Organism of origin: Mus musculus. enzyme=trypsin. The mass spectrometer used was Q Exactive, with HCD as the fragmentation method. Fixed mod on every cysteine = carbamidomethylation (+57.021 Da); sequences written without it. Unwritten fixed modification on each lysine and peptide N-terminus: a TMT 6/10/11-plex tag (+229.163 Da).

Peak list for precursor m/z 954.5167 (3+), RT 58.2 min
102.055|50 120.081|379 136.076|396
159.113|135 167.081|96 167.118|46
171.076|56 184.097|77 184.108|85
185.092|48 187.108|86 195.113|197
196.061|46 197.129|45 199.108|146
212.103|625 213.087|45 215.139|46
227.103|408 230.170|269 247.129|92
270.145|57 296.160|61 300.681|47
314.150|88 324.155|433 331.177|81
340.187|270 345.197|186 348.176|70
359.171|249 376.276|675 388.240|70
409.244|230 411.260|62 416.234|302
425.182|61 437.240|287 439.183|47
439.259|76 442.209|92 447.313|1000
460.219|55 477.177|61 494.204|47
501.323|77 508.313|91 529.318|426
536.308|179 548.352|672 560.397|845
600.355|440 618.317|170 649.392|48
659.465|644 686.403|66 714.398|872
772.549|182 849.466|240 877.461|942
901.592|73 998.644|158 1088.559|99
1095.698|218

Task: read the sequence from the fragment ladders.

The neutral mass calculated from the precursor m/z 954.5167 and charge 3+ is 2860.528 Da.

The y ions, taken from the C-terminus, build up from water plus a proton (19.018):
y1 376.276: +357.258 = K(+229.16)
y2 447.313: +71.037 = A
y3 560.397: +113.084 = L/I
y4 659.465: +99.068 = V
y5 772.549: +113.084 = L/I
y6 901.592: +129.043 = E
y7 998.644: +97.052 = P
y8 1095.698: +97.054 = P
What is left from the last y ion to MH+: 1765.84 = an unassigned stretch

b ions in order from the N-terminus, measured from a proton (1.007):
b1 345.197: +344.190 = D with the terminal +229.16
b2 416.234: +71.037 = A
b3 529.318: +113.084 = L/I
b4 600.355: +71.037 = A
b5 714.398: +114.043 = N
b6 877.461: +163.063 = Y
b8 1088.559: +211.098 = a gap that could be N + P

Between the cleavages of b 1088.559 and y 1095.698, by the precursor mass: 678.29 = an unassigned stretch

Together the steps give DALANY[gap 211.098][gap 678.29]PPELVLAK, with each open stretch written as its mass. Mass does not tell L from I, so L stands for either.

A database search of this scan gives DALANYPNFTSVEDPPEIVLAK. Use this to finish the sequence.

211.098 Da is PN, whose residues add up to 211.096.
678.29 Da is FTSVED, whose residues add up to 678.286.
Calculated mass 2860.526 Da; observed 2860.528 Da.

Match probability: 99%
Labelled peaks: {"imm(E)": 102.055, "imm(F)": 120.081, "imm(Y)": 136.076, "internal SV-CO": 159.113, "internal PP-CO": 167.118, "internal PN-CO": 184.108, "internal DP-CO": 185.092, "internal SV": 187.108, "internal PP": 195.113, "internal PE-CO": 199.108, "internal PN": 212.103, "internal DP": 213.087, "internal PE": 227.103, "tag ion": 230.170, "internal PPE": 324.155, "internal PEI": 340.187, "b1+": 345.197, "internal PNF": 359.171, "y1+": 376.276, "a2+": 388.240, "b2+": 416.234, "internal PPEI": 437.240, "internal EDPP": 439.183, "y2+": 447.313, "internal PNFT": 460.219, "a3+": 501.323, "b3+": 529.318, "internal PPEIV": 536.308, "y8++": 548.352, "y3+": 560.397, "b4+": 600.355, "internal PPEIVL": 649.392, "y4+": 659.465, "a5+": 686.403, "b5+": 714.398, "y5+": 772.549, "a6+": 849.466, "b6+": 877.461, "y6+": 901.592, "y7+": 998.644, "b8+": 1088.559, "y8+": 1095.698}